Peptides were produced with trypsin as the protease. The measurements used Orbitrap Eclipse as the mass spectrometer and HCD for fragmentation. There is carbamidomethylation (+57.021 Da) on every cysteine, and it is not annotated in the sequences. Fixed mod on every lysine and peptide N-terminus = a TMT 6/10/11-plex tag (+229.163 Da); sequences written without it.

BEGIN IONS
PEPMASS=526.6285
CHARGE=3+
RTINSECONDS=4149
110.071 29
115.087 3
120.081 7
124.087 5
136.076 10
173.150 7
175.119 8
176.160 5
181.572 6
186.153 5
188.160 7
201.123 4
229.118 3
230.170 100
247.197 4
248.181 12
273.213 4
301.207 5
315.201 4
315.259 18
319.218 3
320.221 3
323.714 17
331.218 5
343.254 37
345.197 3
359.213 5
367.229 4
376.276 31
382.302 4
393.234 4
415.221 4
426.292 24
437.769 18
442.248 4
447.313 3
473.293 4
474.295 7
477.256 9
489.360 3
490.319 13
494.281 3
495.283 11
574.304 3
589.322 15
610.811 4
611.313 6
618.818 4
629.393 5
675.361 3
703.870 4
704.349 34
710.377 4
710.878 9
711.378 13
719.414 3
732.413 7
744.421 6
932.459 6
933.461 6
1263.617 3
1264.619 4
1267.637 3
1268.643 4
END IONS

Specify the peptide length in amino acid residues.
The peptide has 9 residues.

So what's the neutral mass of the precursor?
Mass (neutral) 1576.864 Da, computed as (m/z − 1.00728) × 3.

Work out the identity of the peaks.
230.170 → whole tag
315.201 → y3-17(2+)
315.259 → a1
323.714 → y3(2+)
343.254 → b1
376.276 → y1
437.769 → y5(2+)
473.293 → y2-17
474.295 → b2
490.319 → y2
495.283 → y6(2+)
589.322 → b3
629.393 → y3-17
704.349 → b4
744.421 → y4-17
932.459 → b6
933.461 → b6 13C

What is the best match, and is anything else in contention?
LMDDLDRNK
Confidence in the match: 0.99